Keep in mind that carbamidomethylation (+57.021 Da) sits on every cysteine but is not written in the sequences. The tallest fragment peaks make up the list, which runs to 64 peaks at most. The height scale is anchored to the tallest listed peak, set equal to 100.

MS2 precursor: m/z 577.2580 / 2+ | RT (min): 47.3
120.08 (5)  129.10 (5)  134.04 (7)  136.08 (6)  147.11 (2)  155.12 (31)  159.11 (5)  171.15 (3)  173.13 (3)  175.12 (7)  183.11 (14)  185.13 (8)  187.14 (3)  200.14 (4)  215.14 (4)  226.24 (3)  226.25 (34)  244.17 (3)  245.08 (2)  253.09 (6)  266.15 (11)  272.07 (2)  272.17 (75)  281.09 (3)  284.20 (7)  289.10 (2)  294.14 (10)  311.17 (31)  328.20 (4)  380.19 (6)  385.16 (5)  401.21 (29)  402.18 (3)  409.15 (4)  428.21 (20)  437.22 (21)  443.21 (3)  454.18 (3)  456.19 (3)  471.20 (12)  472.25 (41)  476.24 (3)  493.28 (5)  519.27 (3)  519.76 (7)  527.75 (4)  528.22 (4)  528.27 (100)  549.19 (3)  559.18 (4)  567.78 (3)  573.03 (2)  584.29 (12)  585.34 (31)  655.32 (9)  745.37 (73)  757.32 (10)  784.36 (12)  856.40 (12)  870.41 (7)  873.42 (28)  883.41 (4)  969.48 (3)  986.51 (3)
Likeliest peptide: S[+79.9663]IQCLAEPR [very strong, 99%]
Theoretical neutral mass: 1152.4999 Da | Backbone bonds with an ion: 8 of 8 | Protein: Protein PIN-LIKES 2 (PILS2, Q9C999) | Residues: 261-269 | Protein's organism: Arabidopsis thaliana | Residues whose order the peaks leave open: none
Matched peaks: [(528.27, "parent-H3PO4++"), (272.17, "y2+"), (745.37, "y6+"), (472.25, "y4+"), (311.17, "b3-H3PO4+"), (585.34, "y5+"), (401.21, "y3+"), (873.42, "y7+"), (437.22, "y7++"), (428.21, "y7-H2O++"), (183.11, "b2-H3PO4+"), (584.29, "b5-H3PO4+"), (784.36, "b7-H3PO4+"), (471.20, "b4-H3PO4+"), (856.40, "y7-NH3+"), (655.32, "b6-H3PO4+"), (185.13, "internal LA"), (175.12, "y1+"), (253.09, "a2+"), (409.15, "b3+"), (969.48, "y8-NH3+"), (402.18, "internal IQC"), (986.51, "y8+"), (281.09, "b2+"), (289.10, "internal QC")]

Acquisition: Organism: Arabidopsis thaliana. Conditions of this sample: strain: Col-0; genotype: wild type; material: root; treatment: abscisic acid (ABA); dose: 50 µM; time: 0 min; extract: phosphopeptide enrichment (HAMMOC). The protease used was trypsin. Instrument: Q Exactive; fragmentation: HCD.